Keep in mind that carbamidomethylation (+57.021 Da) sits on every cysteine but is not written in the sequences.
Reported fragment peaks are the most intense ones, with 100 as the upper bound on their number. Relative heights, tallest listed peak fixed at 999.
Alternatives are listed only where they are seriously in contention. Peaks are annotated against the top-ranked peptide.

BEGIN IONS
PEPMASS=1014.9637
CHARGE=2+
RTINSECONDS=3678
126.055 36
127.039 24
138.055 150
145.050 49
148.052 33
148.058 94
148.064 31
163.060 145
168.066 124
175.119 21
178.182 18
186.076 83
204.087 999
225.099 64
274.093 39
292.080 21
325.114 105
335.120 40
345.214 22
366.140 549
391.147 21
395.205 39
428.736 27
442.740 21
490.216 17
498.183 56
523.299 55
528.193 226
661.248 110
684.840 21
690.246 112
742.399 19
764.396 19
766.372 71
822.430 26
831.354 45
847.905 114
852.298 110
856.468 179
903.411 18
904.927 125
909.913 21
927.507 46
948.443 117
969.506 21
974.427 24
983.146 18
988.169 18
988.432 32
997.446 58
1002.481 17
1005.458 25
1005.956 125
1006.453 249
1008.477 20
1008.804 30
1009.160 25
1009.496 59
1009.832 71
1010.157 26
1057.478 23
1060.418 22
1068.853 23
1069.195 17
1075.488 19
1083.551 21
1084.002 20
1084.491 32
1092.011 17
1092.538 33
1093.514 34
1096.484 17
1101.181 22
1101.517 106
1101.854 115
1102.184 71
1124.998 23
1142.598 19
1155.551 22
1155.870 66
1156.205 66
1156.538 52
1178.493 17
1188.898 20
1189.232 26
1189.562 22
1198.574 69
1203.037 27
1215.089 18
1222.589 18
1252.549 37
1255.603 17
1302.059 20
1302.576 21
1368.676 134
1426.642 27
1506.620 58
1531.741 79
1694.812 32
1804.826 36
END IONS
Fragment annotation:
* 335.120 = y3
* 498.183 = y4
* 661.248 = y5
* 831.354 = y7
* 1060.418 = y9
* 1506.620 = y13
* 1804.826 = y16
* 225.099 = b2
* 395.205 = b4
* 523.299 = b5
* 822.430 = b8
* 969.506 = b9
* 1083.551 = b10
* 1198.574 = b11
* 1368.676 = b13
* 684.840 = b13(2+)
* 1531.741 = b14
* 766.372 = b14(2+)
* 1694.812 = b15
* 847.905 = b15(2+)
* 904.927 = b16(2+)
* 948.443 = b17(2+)
* 1005.956 = prec-H2O(2+)
* 1006.453 = prec-NH3(2+)
Best match: SHGLKPMAFNDGIYYNSD 0.99
PTMs: none
Theoretical neutral mass: 2027.9047 Da
Precursor mass error: +4.0 ppm
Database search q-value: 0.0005
Observed mass: 2027.913 Da
Cleavage: one end was not made by the enzyme
Residues whose order the peaks leave open: S1-H2, G3-L4, P6-A8, G12-I13

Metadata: Proteins were digested with trypsin. Peptides were fragmented with HCD and the spectra were recorded on Orbitrap Fusion Lumos.